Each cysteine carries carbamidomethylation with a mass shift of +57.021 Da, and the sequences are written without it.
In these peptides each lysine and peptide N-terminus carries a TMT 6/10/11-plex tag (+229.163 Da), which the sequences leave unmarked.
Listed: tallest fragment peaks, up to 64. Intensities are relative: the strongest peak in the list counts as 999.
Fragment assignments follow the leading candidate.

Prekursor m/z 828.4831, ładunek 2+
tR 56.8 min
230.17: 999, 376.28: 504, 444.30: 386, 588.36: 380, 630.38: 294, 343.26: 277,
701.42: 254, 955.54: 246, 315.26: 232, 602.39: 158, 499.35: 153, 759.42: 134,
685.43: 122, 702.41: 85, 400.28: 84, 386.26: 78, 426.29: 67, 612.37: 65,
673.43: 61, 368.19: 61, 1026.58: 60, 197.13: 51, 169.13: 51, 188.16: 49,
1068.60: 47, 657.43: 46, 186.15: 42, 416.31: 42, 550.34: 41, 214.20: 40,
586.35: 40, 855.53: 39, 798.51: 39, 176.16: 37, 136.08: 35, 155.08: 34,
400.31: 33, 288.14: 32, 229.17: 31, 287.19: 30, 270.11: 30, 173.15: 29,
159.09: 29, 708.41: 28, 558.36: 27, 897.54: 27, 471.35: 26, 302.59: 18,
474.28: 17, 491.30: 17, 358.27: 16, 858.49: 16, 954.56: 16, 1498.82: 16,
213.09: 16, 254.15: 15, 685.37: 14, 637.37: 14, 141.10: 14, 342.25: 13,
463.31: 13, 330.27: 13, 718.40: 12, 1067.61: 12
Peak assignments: [(230.17, "cleaved tag"), (376.28, "y1"), (444.30, "b2"), (588.36, "y3"), (630.38, "b3"), (343.26, "b1"), (701.42, "b4"), (955.54, "y7"), (315.26, "a1"), (602.39, "a3"), (759.42, "y5"), (426.29, "b2-H2O"), (612.37, "b3-H2O"), (673.43, "a4"), (368.19, "internal PVGN"), (1026.58, "y8"), (197.13, "internal PV"), (169.13, "internal PV-CO"), (1068.60, "b8"), (416.31, "a2"), (288.14, "internal TW"), (159.09, "W immonium"), (897.54, "b6"), (474.28, "y2-NH3"), (491.30, "y2"), (358.27, "y1-H2O"), (858.49, "y6"), (954.56, "b7"), (213.09, "internal PD"), (254.15, "internal PVG"), (685.37, "y4-NH3")]
Sequence: ITWAPVGNPDK - 99%
Modified residues: only the fixed ones | Elemental formula: C71[13C]8H124N16[15N]2O20 | Precursor mass error: +4.1 ppm | Explained intensity: 78% | Source protein: Collagen alpha-1(XII) chain (Col12a1, Q60847) | Protein positions: 1687-1697 | Observed mass: 1654.952 Da

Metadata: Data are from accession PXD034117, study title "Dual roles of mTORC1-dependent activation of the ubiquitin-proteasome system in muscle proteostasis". Sample: Mus musculus. Recorded for this sample: material: skeletal muscle. The sample was digested using trypsin. What were the spectra measured on? Q Exactive HF.